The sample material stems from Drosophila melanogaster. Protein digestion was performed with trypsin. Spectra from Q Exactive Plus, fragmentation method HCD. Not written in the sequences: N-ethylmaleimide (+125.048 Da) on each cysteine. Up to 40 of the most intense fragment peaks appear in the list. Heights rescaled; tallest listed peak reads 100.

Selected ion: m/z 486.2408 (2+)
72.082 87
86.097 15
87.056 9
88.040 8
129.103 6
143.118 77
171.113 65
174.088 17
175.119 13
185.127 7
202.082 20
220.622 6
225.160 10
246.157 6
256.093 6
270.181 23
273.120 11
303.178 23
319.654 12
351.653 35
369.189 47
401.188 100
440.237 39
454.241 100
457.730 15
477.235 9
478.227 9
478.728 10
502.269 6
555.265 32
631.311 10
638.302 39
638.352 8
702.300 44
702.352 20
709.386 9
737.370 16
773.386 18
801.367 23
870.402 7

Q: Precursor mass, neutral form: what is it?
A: Applying (m/z − 1.00728) × 2 yields 970.467 Da.

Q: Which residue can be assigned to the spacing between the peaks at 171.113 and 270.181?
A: Taking the difference yields 99.068, in agreement with valine (V), residue mass 99.068.

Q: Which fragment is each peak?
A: y1 175.119, y2 246.157, y3 303.178, y4 440.237, y4²⁺ 220.622, y5 555.265, y6 702.300, y6²⁺ 351.653, y7 801.367, y7²⁺ 401.188, y8²⁺ 457.730, b2 171.113, b3 270.181, y6-CH4SO 638.302, y6-CH4SO²⁺ 319.654, y7-CH4SO 737.370, y7-CH4SO²⁺ 369.189, a2 143.118, precursor-CH4SO²⁺ 454.241, precursor-H2O²⁺ 477.235, imm V 72.082, imm L/I 86.097, imm D 88.040

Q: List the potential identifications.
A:
- GLVM[Oxidation]DHGAR 99%

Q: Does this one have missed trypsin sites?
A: None were missed.

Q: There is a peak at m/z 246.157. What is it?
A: Ion: y2. m/z: 246.157. Corresponds to the last 2 residues (AR), charge 1+.

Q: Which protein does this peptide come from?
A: Chaperonin containing TCP1 subunit 6 (CCT6, Q9VXQ5), residues 211 to 219.

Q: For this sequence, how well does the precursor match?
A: The theoretical value, m/z 486.2400, yields a relative error of +1.6 ppm.